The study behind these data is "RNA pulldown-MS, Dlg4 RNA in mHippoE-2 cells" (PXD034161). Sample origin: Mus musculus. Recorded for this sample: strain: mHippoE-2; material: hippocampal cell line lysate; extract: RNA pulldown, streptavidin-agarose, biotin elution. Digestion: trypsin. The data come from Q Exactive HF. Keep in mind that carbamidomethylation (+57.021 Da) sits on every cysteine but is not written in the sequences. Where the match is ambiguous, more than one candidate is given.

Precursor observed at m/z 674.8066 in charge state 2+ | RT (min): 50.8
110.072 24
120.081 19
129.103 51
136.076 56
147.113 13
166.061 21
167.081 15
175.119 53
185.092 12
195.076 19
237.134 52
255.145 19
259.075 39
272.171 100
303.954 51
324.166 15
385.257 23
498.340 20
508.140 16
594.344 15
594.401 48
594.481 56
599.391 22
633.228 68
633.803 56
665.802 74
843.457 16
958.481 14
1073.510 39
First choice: QM(+15.99)DDEDTLLPR - very high
PTMs: oxidation on M2; Explained intensity: 41%; Bond coverage: 8 of 10; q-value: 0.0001; From protein: DENN domain-containing protein 2B (Dennd2b, Q924W7); Location: 977-987; Stretches of unproven order: Q1-M2, E5-D6
Assignments: 272.171 (y2); 665.802 (p-H2O²⁺); 175.119 (y1); 259.075 (b2-NH3); 1073.510 (y9); 385.257 (y3); 599.391 (y5); 498.340 (y4); 255.145 (y2-NH3); 843.457 (y7); 958.481 (y8)